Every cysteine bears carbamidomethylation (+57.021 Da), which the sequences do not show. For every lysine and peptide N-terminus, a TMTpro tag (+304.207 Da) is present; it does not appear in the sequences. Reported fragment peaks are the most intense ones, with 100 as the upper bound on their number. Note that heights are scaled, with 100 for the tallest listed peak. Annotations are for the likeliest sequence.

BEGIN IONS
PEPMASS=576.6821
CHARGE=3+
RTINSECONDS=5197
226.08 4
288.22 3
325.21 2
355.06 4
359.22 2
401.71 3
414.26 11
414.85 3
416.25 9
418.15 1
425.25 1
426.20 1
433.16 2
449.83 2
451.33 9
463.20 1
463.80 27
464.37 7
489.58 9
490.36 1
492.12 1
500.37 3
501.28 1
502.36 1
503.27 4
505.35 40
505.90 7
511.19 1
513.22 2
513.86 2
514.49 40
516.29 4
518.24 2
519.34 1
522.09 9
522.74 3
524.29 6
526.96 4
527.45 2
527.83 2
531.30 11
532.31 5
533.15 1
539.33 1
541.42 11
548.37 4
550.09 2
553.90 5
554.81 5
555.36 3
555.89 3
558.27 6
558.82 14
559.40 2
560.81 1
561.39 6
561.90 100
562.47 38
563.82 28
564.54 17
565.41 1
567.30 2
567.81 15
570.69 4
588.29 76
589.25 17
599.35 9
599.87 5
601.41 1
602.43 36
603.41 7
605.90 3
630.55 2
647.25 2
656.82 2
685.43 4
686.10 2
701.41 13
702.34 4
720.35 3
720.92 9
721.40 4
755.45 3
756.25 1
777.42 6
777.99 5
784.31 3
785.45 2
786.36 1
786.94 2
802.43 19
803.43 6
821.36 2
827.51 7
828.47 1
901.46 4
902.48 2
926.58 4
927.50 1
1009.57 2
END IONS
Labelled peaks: {"288.22": "y2", "401.71": "y8²⁺", "414.26": "b5²⁺", "416.25": "y4", "451.33": "y9²⁺", "463.80": "b6²⁺", "505.35": "b7-H2O²⁺", "514.49": "b7²⁺", "531.30": "y5", "532.31": "y5 isotope", "561.90": "b8-H2O²⁺", "563.82": "y11²⁺", "588.29": "y6", "589.25": "y6 isotope", "599.35": "b9²⁺", "602.43": "b3", "603.41": "b3 isotope", "685.43": "b11²⁺", "701.41": "y7", "702.34": "y7 isotope", "720.92": "b12²⁺", "777.42": "b13²⁺", "802.43": "y8", "803.43": "y8 isotope", "827.51": "b5", "828.47": "b5 isotope", "901.46": "y9", "902.48": "y9 isotope", "926.58": "b6", "927.50": "b6 isotope"}
Plausible peptides:
* ALLPQVTLGDGALR, probability 0.99
Modifications: only the fixed ones; Chemical formula: C71[13C]7H135N19[15N]2O22; Theoretical neutral mass: 1727.0266 Da; Precursor error: -1.2 ppm; Intensity explained: 65%; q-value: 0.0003; Protein match: Mg-protoporphyrin IX chelatase (KY5_1769, A0A291Q5L9); Neutral mass: 1727.024 Da; Order taken from the database: A1-L3, P4-Q5

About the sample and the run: Derived from Streptomyces formicae. Recorded for this sample: material: whole-cell biomass; medium: SFM agar; time: 5 days growth. Protease for the digest: trypsin. The instrument was Orbitrap Eclipse, and the fragmentation method was CID. The fragment scans are low resolution (about ±0.5 m/z).